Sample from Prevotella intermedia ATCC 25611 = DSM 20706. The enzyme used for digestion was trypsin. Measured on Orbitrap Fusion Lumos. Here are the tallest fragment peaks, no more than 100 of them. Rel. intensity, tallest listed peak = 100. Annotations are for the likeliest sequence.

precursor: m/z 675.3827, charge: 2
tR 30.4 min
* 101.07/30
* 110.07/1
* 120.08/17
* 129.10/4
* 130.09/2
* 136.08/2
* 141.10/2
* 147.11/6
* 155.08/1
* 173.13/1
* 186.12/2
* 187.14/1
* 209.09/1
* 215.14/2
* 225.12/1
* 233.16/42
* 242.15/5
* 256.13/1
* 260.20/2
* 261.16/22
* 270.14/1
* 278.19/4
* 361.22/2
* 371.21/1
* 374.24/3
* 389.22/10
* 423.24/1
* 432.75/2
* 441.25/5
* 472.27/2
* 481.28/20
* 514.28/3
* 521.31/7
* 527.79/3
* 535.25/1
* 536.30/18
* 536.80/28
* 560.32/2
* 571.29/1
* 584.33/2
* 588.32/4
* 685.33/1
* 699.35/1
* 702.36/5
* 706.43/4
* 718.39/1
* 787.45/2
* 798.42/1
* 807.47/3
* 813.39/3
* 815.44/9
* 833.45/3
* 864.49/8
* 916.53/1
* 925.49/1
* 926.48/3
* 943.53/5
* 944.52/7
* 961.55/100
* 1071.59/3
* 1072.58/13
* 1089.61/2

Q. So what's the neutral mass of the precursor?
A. Neutral mass: 1348.751 Da; formula: (m/z − 1.00728) × 2.

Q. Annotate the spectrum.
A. 961.55 y8, 233.16 a2, 101.07 immonium Q, 536.80 y9-NH3^2, 261.16 b2, 481.28 y8^2, 536.30 y9-H2O^2, 120.08 immonium F, 1072.58 y9-NH3, 389.22 b3, 864.49 y7, 521.31 y4, 944.52 y8-NH3, 147.11 y1, 702.36 internal PGTK(+57.02)FN, 242.15 internal LQ, 441.25 internal PGTK(+57.02), 943.53 y8-H2O, 588.32 internal PGTK(+57.02)F, 706.43 y5, 129.10 y1-H2O, 374.24 y3, 807.47 y6, 1071.59 y9-H2O, 432.75 y7^2, 260.20 y2, 130.09 y1-NH3, 361.22 a3, 560.32 internal K(+57.02)FNL, 472.27 y8-H2O^2, 1089.61 y9, 371.21 b3-H2O, 256.13 internal PGT, 155.08 internal PG

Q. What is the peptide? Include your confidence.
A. FLQPGTK(+57.02)FNLK
Certainty: 0.90
Other possibilities: -

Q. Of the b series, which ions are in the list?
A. b2 and b3.

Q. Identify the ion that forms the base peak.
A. You are looking at y8 at m/z 961.55, which corresponds to the last 8 residues (PGTKFNLK), charge 1+.

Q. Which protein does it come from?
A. Lipoprotein (CTM50_08070, A0A246EVH5), residues 188 to 198 (shared; other genes: 7).